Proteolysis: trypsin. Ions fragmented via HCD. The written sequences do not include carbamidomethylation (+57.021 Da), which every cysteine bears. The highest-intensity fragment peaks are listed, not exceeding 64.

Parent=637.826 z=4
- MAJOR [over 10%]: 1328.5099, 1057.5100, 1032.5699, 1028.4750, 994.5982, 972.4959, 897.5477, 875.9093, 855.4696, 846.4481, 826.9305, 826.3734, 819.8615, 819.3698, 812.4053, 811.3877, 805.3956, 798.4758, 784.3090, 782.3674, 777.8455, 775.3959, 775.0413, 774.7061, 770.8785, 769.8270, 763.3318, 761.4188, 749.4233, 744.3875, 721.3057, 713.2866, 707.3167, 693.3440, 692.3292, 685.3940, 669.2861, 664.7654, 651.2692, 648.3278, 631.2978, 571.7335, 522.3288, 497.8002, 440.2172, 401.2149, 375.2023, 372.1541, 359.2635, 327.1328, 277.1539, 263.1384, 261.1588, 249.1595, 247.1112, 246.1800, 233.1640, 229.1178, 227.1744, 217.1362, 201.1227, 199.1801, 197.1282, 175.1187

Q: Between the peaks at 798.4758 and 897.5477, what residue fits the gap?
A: Measured gap 99.0719 versus residue mass 99.0684: a match to valine (V).

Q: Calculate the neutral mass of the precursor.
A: 2547.275 Da. Working: subtract the proton mass 1.00728 from the m/z, then multiply by 4.

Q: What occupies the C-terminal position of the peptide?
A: Lysine (K).

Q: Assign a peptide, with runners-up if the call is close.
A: ILDESHSIDKDN(+0.98)GEPVIYYLVK
Confidence: secure, 99%

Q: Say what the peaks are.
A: 199.1801 (a2); 227.1744 (b2); 246.1800 (y2); 359.2635 (y3); 440.2172 (int IYY); 497.8002 (y8^2+); 522.3288 (y4); 685.3940 (y5); 693.3440 (y18^3+); 749.4233 (int PVIYYL); 774.7061 (y20^3+); 775.0413 (y20^3+ isotope); 777.8455 (b14^2+); 782.3674 (b7); 798.4758 (y6); 812.4053 (y21^3+); 826.3734 (b15^2+); 875.9093 (b16^2+); 897.5477 (y7); 994.5982 (y8)

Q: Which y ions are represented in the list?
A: y2, y3, y4, y5, y6, y7, y8, y18, y20 and y21.

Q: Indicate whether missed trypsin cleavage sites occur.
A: Total missed: 1 (after K10).